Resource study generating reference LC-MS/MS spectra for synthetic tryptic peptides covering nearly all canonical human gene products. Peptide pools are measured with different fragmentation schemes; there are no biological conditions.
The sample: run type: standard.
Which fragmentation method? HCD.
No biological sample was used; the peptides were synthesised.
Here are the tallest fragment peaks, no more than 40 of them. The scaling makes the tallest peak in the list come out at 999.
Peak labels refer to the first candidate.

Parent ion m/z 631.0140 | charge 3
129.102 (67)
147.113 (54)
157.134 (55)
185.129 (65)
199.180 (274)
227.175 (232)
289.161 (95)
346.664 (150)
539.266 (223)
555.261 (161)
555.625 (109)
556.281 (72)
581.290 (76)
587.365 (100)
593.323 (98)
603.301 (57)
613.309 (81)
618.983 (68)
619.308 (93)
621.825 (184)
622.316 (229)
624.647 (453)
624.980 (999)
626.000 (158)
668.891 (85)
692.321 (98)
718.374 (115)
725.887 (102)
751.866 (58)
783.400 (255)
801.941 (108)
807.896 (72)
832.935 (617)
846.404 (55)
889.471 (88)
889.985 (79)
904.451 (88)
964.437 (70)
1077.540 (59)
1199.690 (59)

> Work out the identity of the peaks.
289.161: y2, 555.261: y4, 692.321: y5, 346.664: y5^2, 725.887: y11^2, 783.400: y12^2, 832.935: y13^2, 555.625: y13^3, 889.471: y14^2, 593.323: y14^3, 227.175: b2, 668.891: b11^2, 801.941: b13^2, 199.180: a2

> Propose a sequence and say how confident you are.
#1 LLVDTQRFLIHHENR (prob. 99%)